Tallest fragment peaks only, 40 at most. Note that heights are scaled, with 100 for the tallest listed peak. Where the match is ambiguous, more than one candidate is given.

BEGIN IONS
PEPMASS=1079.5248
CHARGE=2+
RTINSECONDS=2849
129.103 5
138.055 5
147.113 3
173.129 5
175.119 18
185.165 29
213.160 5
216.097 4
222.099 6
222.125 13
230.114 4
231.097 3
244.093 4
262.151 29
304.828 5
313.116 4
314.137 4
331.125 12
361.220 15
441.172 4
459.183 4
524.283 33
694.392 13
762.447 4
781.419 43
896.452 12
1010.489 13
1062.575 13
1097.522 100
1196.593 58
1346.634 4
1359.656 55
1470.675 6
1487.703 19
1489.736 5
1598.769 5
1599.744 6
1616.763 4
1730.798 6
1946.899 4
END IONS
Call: IVGGTDQQYVSNDSGIYVSR (near certain, 99%)
Share of listed intensity explained: 82% | Protein match: Synaptojanin-2-binding protein (SYNJ2BP, P57105) | Residues: 27-46 | Taxon: Homo sapiens | Order taken from the database: I1-V2, G3-T5, D6-Q7, G15-I16
Interpreted peaks: 175.119 [y1], 185.165 [a2], 213.160 [b2], 216.097 [internal-GGT], 244.093 [internal-DQ], 262.151 [y2], 331.125 [internal-GGTD], 361.220 [y3], 524.283 [y4], 694.392 [y6], 781.419 [y7], 896.452 [y8], 1010.489 [y9], 1097.522 [y10], 1196.593 [y11], 1359.656 [y12], 1470.675 [y13-NH3], 1487.703 [y13], 1616.763 [b16-H2O], 1730.798 [y15]

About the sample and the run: Species of origin: Homo sapiens. The sample: material: liver tissue; method: LC-MS/MS, Q Exactive HF. Frag. method: HCD.